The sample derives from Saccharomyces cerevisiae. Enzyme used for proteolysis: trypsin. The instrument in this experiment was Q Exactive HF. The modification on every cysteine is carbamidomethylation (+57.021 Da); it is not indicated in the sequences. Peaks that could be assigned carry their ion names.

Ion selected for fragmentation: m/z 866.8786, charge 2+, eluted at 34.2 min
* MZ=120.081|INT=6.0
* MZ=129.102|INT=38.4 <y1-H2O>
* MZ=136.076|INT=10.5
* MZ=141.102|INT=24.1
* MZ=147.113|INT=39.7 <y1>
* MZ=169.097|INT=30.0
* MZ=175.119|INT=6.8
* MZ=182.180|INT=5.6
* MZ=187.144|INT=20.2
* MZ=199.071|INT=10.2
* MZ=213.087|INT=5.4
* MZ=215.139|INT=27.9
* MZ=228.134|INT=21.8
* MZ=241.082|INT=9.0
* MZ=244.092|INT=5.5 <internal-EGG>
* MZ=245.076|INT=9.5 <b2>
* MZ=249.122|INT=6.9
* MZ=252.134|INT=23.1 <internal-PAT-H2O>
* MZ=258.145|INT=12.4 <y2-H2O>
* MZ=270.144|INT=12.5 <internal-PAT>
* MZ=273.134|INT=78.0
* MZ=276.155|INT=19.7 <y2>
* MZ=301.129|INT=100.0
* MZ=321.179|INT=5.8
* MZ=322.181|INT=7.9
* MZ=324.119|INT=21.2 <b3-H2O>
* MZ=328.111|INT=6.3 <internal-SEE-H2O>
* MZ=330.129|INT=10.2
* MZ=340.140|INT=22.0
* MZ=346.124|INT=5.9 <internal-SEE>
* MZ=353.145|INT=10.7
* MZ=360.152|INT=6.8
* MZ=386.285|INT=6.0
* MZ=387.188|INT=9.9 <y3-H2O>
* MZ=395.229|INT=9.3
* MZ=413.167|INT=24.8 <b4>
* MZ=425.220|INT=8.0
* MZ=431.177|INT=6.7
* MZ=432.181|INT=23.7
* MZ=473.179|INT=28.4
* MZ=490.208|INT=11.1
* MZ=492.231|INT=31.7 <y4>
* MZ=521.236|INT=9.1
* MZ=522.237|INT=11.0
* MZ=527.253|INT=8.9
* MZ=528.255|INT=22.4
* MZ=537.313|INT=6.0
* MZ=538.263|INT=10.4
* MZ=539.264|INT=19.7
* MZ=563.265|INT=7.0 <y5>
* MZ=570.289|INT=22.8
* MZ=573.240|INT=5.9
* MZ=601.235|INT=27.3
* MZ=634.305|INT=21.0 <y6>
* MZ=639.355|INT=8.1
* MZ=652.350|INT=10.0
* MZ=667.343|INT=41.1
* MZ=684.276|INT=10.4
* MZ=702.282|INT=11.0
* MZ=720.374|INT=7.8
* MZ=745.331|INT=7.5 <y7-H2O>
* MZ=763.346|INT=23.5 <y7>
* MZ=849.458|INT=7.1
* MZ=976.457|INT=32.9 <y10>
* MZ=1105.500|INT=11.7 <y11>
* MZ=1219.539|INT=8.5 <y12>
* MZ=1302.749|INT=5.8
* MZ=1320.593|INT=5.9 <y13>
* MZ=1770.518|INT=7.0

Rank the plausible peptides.
EDPATNEGGVEAASEEK
Match probability: 99%